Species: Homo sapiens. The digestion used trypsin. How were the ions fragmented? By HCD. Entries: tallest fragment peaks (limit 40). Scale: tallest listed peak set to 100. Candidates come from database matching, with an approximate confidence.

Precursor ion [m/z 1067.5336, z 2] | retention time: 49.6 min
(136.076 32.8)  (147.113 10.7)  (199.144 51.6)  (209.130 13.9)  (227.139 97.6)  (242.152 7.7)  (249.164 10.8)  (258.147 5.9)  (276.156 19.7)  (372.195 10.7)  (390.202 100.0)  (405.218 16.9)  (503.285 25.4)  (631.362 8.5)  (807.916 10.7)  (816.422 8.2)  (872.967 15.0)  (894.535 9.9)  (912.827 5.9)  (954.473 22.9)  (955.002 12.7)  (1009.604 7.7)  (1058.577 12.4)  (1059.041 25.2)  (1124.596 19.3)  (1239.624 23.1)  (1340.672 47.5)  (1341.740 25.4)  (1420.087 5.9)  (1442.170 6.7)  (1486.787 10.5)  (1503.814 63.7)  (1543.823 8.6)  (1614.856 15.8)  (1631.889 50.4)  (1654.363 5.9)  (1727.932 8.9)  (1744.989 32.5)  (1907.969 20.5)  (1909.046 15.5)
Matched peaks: 147.113 y(1), 276.156 y(2), 1124.596 y(9), 1239.624 y(10), 1340.672 y(11), 954.473 y(15)^2, 227.139 b(2), 390.202 b(3), 503.285 b(4), 258.147 y(2)-H2O, 209.130 b(2)-H2O, 372.195 b(3)-H2O, 199.144 a(2), 242.152 int(LQ), 136.076 Y immonium
Peptide: [Acetyl]-ALYLQYTDETFRTTIEK
Chance of being right: 0.99
Not ruled out: nothing close
Precursor mass error: -4.8 ppm; Matched intensity: 54%; From protein: Ceruloplasmin (CP, P00450); Residues: 70-86; Taxon: Homo sapiens; Observed mass: 2133.053 Da